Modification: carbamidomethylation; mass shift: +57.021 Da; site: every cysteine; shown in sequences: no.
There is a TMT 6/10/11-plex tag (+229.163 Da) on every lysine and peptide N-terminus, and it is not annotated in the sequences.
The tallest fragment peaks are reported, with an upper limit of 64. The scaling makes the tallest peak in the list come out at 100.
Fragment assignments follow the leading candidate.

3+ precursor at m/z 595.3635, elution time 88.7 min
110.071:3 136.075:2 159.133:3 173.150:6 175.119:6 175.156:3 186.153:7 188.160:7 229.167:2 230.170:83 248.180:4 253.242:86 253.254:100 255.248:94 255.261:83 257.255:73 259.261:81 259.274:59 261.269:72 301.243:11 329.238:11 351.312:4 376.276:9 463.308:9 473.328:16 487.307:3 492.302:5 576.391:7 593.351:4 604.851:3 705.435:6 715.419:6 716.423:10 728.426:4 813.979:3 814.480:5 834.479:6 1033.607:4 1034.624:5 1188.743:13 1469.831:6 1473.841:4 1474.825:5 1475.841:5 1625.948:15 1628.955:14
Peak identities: y1 at 376.276, y2 at 463.308, y3 at 576.391, y4 at 705.435, y5 at 834.479, y8 2+ at 728.426, b1 at 329.238, b2 at 492.302, b3 at 593.351, b6 2+ at 604.851, a1 at 301.243, imm Y at 136.075, cleaved tag at 230.170
Candidates:
1. VYTKEELSK, 0.90
Elemental formula: C73[13C]12H141N14[15N]3O23
Share of listed intensity explained: 17%
Cleavages seen: 8 of 8
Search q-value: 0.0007
Residues the ladder does not order: none

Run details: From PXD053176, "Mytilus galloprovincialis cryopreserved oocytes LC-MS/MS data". Species sampled: Mytilus galloprovincialis. Sample details: material: oocytes; multiplexed conditions: seawater control, DMSO 1.5 M, ethylene glycol 1.5 M, each cryoprotectant with flash freezing or monitored slow freezing; fraction: 5. The protein sample was treated with trypsin for digestion. Source instrument: LTQ Orbitrap Elite.